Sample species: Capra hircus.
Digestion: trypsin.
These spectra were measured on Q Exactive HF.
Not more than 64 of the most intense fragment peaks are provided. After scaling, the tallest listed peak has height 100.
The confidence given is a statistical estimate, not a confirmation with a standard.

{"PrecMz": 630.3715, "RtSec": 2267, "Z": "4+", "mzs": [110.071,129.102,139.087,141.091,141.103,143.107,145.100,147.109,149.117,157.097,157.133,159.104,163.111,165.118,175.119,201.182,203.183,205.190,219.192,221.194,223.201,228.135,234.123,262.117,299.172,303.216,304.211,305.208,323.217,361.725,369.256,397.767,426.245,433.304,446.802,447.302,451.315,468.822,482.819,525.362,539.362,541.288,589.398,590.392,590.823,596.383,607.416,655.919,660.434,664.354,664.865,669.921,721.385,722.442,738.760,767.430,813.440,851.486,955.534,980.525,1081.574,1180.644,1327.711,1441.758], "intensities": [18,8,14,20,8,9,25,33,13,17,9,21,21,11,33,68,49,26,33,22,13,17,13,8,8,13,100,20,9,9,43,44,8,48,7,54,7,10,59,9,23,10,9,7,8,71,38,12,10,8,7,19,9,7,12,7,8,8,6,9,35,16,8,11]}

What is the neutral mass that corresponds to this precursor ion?
The m/z less the proton mass (1.00728), all multiplied by 4, is 2517.457 Da.

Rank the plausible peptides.
(itraq8)-K(itraq8)GVAINFVTEEDK(itraq8)R [near certain, 99%]

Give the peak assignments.
175.119 -> y1, 607.416 -> y2, 304.211 -> y2(2+), 722.442 -> y3, 361.725 -> y3(2+), 851.486 -> y4, 426.245 -> y4(2+), 980.525 -> y5, 1081.574 -> y6, 541.288 -> y6(2+), 1180.644 -> y7, 590.823 -> y7(2+), 1327.711 -> y8, 664.354 -> y8(2+), 1441.758 -> y9, 721.385 -> y9(2+), 813.440 -> y11(2+), 369.256 -> b1(2+), 397.767 -> b2(2+), 447.302 -> b3(2+), 482.819 -> b4(2+), 539.362 -> b5(2+), 596.383 -> b6(2+), 669.921 -> b7(2+), 590.392 -> y2-NH3, 129.102 -> int(GV-CO), 157.097 -> int(GV), 228.135 -> int(IN), 234.123 -> int(NF-CO), 262.117 -> int(NF), 299.172 -> int(AIN), 305.208 -> intact tag

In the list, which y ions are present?
y1, y2, y3, y4, y5, y6, y7, y8, y9 and y11.